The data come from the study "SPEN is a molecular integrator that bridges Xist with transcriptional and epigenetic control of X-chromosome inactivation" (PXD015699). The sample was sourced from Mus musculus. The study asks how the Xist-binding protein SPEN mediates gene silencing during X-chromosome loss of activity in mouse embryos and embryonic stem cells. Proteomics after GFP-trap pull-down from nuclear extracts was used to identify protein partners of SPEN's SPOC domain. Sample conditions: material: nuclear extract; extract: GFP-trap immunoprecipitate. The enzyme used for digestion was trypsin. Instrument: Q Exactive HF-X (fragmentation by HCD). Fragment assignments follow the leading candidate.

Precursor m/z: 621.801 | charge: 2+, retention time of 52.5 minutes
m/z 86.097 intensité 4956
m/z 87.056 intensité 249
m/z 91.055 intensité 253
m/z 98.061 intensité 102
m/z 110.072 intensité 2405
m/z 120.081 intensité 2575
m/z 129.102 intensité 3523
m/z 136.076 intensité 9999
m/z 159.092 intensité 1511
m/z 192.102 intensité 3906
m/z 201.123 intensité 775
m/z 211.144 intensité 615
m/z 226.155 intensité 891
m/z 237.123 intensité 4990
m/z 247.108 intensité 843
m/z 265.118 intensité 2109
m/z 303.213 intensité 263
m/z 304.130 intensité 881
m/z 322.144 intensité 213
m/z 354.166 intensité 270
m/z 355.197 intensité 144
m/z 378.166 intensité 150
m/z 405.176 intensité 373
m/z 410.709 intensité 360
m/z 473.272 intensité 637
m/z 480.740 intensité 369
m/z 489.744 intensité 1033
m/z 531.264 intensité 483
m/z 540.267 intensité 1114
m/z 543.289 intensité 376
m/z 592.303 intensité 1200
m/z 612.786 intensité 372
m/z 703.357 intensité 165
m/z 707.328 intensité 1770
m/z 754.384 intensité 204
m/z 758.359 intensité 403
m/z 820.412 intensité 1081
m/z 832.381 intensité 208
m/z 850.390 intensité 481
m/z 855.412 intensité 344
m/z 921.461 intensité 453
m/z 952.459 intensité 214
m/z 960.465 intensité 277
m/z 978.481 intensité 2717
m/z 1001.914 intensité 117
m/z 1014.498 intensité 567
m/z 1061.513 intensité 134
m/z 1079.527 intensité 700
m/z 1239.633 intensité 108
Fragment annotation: 303.21 = y2 | 592.30 = y4 | 707.33 = y5 | 354.17 = y5++ | 820.41 = y6 | 410.71 = y6++ | 921.46 = y7 | 978.48 = y8 | 489.74 = y8++ | 1079.53 = y9 | 540.27 = y9++ | 265.12 = b2 | 129.10 = y1-H2O | 960.47 = y8-H2O | 480.74 = y8-H2O++ | 1061.51 = y9-H2O | 531.26 = y9-H2O++ | 247.11 = b2-H2O | 304.13 = b3-H2O | 405.18 = b4-H2O | 237.12 = a2 | 86.10 = L/I immonium | 136.08 = Y immonium | 159.09 = W immonium
Best match: YTGTLDCWRK
Estimated confidence: confident
Molecular formula: C55H83N15O16S; Cleavages seen: 7 of 9